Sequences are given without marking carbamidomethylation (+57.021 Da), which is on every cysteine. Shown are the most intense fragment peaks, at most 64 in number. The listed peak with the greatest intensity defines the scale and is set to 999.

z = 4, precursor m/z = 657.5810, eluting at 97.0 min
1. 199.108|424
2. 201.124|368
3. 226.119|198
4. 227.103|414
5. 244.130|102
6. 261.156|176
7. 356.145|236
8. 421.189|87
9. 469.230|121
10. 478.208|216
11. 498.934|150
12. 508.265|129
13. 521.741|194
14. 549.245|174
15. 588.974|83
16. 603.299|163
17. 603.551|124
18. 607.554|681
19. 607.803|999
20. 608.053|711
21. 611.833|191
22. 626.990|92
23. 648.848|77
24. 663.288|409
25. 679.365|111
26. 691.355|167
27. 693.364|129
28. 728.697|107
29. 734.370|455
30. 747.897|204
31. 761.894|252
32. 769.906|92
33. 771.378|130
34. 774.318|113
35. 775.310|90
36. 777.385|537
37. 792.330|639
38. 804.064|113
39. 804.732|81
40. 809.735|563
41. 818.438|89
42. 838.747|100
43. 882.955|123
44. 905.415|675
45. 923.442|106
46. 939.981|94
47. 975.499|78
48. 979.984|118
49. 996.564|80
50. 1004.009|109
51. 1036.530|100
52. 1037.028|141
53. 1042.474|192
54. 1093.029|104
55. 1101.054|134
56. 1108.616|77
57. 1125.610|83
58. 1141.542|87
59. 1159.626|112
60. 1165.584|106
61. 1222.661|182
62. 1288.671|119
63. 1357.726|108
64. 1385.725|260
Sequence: LSPEELLLRWANYHLENAGCNK
Probability correct: 99%
Other possibilities: nothing close
Chemical formula: C116H179N33O35S
Calculated mass: 2626.2962 Da
Intensity explained: 69%
Bond coverage: 15 of 21
Protein: Plastin-2 (LCP1, P13796)
Protein positions: 264-285
Protein's organism: Homo sapiens
Peak identities: int(PE-CO) 199.108; b2 201.124; int(PE) 227.103; y2-NH3 244.130; y2 261.156; int(PEE) 356.145; y3 421.189; int(PEEL) 469.230; y4 478.208; y9²⁺ 521.741; y5 549.245; y20⁴⁺ 607.554; y20⁴⁺ isotope 607.803; y20⁴⁺ 2nd isotope 608.053; y6 663.288; y17³⁺ 691.355; y18³⁺ 734.370; y7-H2O 774.318; y7-NH3 775.310; y19³⁺ 777.385; y7 792.330; y20³⁺ 809.735; y21³⁺ 838.747; y8 905.415; y15²⁺ 923.442; y16²⁺ 979.984; y17²⁺ 1036.530; y17²⁺ isotope 1037.028; y9 1042.474; y18²⁺ 1101.054

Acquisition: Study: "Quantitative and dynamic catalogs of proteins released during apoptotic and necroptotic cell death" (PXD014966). Material from Homo sapiens was analysed. The study maps proteins released by human myeloid cells undergoing TNF-induced apoptosis or necroptosis using label-free proteomics in time-course experiments. These runs are total proteomes of cells treated with vehicle, a caspase inhibitor, or TNF plus a SMAC mimetic for 1 to 7 hours. Sample conditions: time: 3 h; method: label-free. Proteolysis was carried out with trypsin. The spectra were recorded with HCD fragmentation.